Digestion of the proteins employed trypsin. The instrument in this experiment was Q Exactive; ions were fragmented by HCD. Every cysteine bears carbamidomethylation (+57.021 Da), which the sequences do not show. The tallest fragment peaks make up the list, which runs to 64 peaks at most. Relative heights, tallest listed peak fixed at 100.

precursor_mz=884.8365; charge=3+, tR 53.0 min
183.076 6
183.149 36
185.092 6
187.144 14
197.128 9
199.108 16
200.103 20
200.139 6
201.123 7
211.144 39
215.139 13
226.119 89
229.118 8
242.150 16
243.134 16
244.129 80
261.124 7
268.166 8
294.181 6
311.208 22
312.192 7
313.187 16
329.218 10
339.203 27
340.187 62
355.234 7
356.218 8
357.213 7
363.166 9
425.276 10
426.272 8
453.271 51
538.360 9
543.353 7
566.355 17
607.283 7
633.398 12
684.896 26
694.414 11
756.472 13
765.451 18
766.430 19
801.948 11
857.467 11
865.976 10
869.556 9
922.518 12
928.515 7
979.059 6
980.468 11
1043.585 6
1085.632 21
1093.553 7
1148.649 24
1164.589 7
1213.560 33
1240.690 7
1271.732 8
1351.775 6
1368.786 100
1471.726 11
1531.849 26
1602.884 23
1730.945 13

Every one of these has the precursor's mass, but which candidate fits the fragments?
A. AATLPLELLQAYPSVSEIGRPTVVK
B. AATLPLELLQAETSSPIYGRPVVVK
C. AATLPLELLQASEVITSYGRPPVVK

AATLPLELLQAYPSVSEIGRPTVVK, listed as A. Ion types: b and y; matched: 19 for A, 12 for B and 12 for C.

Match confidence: 99%
Annotation: 183.149 (int. LP-CO), 185.092 (int. PS), 199.108 (int. PT), 200.103 (int. QA), 201.123 (int. TV), 211.144 (int. LP), 215.139 (y(4)-NH3^2), 226.119 (b(3)-H2O), 242.150 (int. LQ), 243.134 (int. LE), 244.129 (b(3)), 261.124 (int. YP), 294.181 (int. TLP-H2O), 312.192 (int. TLP), 313.187 (int. LQA), 329.218 (a(4)), 339.203 (b(4)-H2O), 340.187 (int. PLE), 355.234 (int. LLQ), 356.218 (int. LEL), 357.213 (b(4)), 363.166 (int. QAY), 425.276 (int. TLPL), 426.272 (int. LLQA), 453.271 (int. LPLE), 543.353 (y(5)), 566.355 (int. PLELL), 684.896 (y(13)^2), 694.414 (int. PLELLQ), 756.472 (y(7)), 766.430 (y(14)^2), 801.948 (y(15)^2), 857.467 (y(16)-NH3^2), 865.976 (y(16)^2), 869.556 (y(8)), 922.518 (y(17)^2), 979.059 (y(18)^2), 1043.585 (y(19)^2), 1085.632 (y(10)), 1148.649 (y(21)^2), 1271.732 (y(12)), 1368.786 (y(13)), 1531.849 (y(14)), 1602.884 (y(15)), 1730.945 (y(16))